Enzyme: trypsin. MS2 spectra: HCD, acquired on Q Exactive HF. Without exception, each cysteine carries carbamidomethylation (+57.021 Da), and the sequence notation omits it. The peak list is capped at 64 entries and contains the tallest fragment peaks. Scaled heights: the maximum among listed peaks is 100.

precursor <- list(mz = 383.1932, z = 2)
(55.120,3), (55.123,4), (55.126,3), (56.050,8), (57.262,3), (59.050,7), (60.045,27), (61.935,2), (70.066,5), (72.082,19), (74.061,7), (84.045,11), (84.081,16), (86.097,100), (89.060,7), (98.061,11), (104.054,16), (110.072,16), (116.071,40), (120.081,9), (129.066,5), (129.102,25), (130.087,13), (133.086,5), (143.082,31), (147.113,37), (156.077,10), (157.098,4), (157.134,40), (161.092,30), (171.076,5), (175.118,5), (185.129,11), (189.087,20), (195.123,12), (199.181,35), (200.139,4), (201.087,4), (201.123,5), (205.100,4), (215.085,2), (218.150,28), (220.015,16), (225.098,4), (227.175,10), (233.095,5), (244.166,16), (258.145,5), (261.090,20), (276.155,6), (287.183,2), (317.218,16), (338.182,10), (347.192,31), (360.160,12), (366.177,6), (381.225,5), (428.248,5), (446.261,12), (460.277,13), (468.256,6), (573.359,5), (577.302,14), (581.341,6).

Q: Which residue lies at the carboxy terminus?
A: K, that is, lysine.

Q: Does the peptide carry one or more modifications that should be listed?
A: No, nothing to report.

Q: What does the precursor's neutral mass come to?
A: 764.372 Da. Working: subtract the proton mass 1.00728 from the m/z, then multiply by 2.

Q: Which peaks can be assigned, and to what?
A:
* 147.113 = y1 +K
* 218.150 = y2 +A
* 317.218 = y3 +V
* 446.261 = y4 +E
* 577.302 = y5 +M
* 189.087 = b2 +ST
* 129.102 = y1-H2O
* 130.087 = y1-NH3
* 200.139 = y2-H2O
* 201.123 = y2-NH3
* 428.248 = y4-H2O
* 171.076 = b2-H2O
* 60.045 = a1
* 161.092 = a2
* 360.160 = int MEV
* 72.082 = immonium V
* 74.061 = immonium T
* 84.045 = immonium E-H2O
* 84.081 = immonium K-NH3
* 104.054 = immonium M

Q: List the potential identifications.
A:
1. STMEVAK (0.99)

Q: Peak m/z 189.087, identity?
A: The m/z 189.087 peak is b2, meaning the first 2 residues (ST), charge 1+.